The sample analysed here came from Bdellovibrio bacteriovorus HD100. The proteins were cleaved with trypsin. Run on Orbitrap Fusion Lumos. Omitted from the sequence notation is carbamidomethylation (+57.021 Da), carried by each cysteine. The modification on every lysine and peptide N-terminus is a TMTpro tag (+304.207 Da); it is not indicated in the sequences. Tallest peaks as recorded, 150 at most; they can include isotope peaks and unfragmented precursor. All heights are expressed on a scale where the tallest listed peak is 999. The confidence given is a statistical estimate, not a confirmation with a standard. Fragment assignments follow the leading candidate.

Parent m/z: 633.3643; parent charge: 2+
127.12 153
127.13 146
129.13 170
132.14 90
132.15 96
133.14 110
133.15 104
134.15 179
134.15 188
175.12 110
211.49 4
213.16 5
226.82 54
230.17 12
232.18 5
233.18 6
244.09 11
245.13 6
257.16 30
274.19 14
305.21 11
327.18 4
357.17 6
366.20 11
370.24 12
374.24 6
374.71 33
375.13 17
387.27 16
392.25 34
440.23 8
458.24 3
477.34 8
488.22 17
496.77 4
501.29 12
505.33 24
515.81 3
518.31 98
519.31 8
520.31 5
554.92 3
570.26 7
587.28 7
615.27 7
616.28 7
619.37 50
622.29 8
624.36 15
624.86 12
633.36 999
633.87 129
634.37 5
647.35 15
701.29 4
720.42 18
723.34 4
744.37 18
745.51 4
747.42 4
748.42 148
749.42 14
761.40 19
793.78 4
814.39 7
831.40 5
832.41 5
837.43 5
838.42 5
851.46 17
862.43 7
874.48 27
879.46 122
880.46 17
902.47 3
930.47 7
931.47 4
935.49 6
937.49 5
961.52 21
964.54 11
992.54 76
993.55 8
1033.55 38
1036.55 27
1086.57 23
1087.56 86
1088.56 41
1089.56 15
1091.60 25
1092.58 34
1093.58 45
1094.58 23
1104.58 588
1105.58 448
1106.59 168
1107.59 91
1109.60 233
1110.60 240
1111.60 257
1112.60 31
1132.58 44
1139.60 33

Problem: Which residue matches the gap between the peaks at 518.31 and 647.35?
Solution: The gap amounts to 129.04; the matching residue is glutamate (E) at residue mass 129.04.

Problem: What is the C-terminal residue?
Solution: That is arginine (R).

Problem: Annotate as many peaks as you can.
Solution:
127.12 reporter ion
127.13 reporter ion
129.13 reporter ion
132.14 reporter ion
132.15 reporter ion
133.14 reporter ion
133.15 reporter ion
134.15 reporter ion
134.15 reporter ion
175.12 y(1)
257.16 y(2)-NH3
274.19 y(2)
305.21 intact tag
357.17 int(INE)
370.24 y(3)-NH3
375.13 int(NEM)
387.27 y(3)
392.25 b(1)
477.34 a(2)
488.22 int(INEM)
501.29 y(4)-NH3
505.33 b(2)
518.31 y(4)
519.31 y(4) iso1
619.37 b(3)
624.36 parent-H2O++
633.36 parent++
633.87 parent++ iso1
634.37 parent++ iso2
647.35 y(5)
720.42 a(4)
744.37 y(6)-NH3
748.42 b(4)
749.42 b(4) iso1
761.40 y(6)
851.46 a(5)
862.43 b(5)-NH3
874.48 y(7)
879.46 b(5)
880.46 b(5) iso1
964.54 a(6)
992.54 b(6)
993.55 b(6) iso1
1091.60 b(7)

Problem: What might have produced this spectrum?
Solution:
1. SINEMLVR - 99%